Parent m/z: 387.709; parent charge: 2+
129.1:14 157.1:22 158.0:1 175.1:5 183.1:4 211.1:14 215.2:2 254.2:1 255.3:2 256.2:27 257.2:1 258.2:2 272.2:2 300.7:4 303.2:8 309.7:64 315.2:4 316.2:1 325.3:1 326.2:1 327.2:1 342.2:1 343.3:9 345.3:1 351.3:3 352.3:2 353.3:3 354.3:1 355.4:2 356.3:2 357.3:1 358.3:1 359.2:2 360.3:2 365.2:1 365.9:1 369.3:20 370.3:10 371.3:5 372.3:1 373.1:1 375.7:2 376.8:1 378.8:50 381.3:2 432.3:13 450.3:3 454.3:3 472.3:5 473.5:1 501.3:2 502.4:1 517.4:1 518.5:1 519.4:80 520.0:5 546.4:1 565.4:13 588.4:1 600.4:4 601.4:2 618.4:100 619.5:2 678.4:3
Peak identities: y5 618.4; y4 519.4; y5(2+) 309.7; parent-18(2+) 378.8; b3 256.2; b2 157.1; a2 129.1; y3 432.3; b4 343.3; y2 303.2; b5 472.3; y1 175.1; a4 315.2; b5-18 454.3; y5 isotope 619.5
Possible sequences:
* GVVSEQR	0.99
Elemental formula: C31H55N11O12 | Explained intensity: 74% | Bonds covered: 5 of 6 | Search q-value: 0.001 | Precursor neutral mass: 773.403 Da | Stretches of unproven order: G1-V2

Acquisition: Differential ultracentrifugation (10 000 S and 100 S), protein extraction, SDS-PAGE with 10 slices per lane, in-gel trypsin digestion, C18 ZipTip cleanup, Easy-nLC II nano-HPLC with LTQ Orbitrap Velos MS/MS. Experimental condition: run type: fraction series; organism: Methanosaeta and Candidatus Velamenicoccus archaeovorus (enrichment culture); material: cells; medium: methanogenic medium with limonene as carbon source; fraction: gel slice 10. Enzyme: trypsin. Precursors were fragmented using CID; instrument: LTQ Orbitrap Velos. Low-resolution MS/MS; allow 0.5 m/z on fragment masses.